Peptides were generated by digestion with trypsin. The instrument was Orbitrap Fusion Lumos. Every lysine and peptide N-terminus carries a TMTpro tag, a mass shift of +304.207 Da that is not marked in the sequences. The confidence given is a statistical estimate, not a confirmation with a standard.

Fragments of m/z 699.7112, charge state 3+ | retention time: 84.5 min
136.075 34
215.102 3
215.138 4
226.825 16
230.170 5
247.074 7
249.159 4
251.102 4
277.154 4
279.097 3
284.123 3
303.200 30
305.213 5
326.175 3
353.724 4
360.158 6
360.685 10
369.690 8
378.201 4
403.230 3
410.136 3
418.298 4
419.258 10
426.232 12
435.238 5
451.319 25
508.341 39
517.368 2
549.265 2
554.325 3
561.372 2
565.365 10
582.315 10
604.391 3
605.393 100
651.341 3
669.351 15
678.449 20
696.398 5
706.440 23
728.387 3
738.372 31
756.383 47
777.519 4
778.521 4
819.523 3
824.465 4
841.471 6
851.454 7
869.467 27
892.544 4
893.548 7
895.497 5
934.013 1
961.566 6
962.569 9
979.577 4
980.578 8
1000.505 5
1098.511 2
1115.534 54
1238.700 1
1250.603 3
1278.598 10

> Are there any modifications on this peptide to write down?
No, none.

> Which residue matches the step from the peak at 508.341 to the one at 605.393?
The residue matching the gap of 97.052 is proline (P), residue mass 97.053.

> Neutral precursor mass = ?
Applying (m/z − 1.00728) × 3 yields 2096.112 Da.

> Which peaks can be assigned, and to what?
136.075: Imm-Y
215.138: int. LT
247.074: int. MD
249.159: int. YL-CO
251.102: int. YS
277.154: int. YL
279.097: int. DY
303.200: y3^2+
305.213: intact tag
353.724: y4^2+
360.158: int. IMD
378.201: int. YLT
410.136: int. MDY
419.258: b1
451.319: y1
508.341: y2
554.325: a2
582.315: b2
605.393: y3
651.341: b3-H2O
669.351: b3
706.440: y4
728.387: a4
738.372: b4-H2O
756.383: b4
819.523: y5
841.471: a5
851.454: b5-H2O
869.467: b5
1000.505: b6
1098.511: b7-NH3
1115.534: b7
1250.603: a8
1278.598: b8

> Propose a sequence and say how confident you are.
NYSSIMDYLTPGK
Probability correct: 99%

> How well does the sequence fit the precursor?
Against the calculated m/z of 699.7109, the error is +0.4 ppm.

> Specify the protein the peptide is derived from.
EcxA zinc-binding domain-containing protein (Bd3137, Q6MIL8), residues 1029 to 1041.

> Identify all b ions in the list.
b1, b2, b3, b4, b5, b6, b7 and b8.

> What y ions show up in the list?
y1, y2, y3, y4 and y5.